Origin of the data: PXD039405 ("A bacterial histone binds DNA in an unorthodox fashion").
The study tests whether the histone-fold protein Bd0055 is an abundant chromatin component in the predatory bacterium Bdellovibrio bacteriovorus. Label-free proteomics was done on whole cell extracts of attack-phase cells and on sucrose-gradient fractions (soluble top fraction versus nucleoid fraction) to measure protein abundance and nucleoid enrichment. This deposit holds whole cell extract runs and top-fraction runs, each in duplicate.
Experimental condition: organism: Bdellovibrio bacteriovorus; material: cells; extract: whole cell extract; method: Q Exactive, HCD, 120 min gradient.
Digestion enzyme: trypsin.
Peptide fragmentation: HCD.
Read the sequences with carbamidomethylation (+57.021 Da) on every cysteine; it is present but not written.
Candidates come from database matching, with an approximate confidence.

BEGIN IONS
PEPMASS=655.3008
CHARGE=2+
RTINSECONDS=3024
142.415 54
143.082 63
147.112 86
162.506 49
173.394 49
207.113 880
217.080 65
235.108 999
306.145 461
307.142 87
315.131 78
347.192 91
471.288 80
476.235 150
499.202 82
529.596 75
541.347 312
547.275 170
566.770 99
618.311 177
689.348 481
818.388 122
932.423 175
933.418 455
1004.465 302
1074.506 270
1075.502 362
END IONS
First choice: YAAAN(deam)EAAAEAEK (high)
Modified residues: deamidation on N5
Chemical formula: C55H84N14O23
Monoisotopic mass: 1308.5834 Da
Explained intensity: 76%
Bonds covered: 10 of 12
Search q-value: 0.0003
From protein: Polyribonucleotide nucleotidyltransferase (pnp, Q6MMS2)
Taxon: Bdellovibrio bacteriovorus
Precursor neutral mass: 1308.587 Da
Marked peaks: 143.082 is internal AA, 147.112 is y1+, 207.113 is a2+, 235.108 is b2+, 306.145 is b3+, 347.192 is y3+, 476.235 is y4+, 547.275 is y5+, 618.311 is y6+, 689.348 is y7+, 818.388 is y8+, 933.418 is y9+, 1004.465 is y10+, 1075.502 is y11+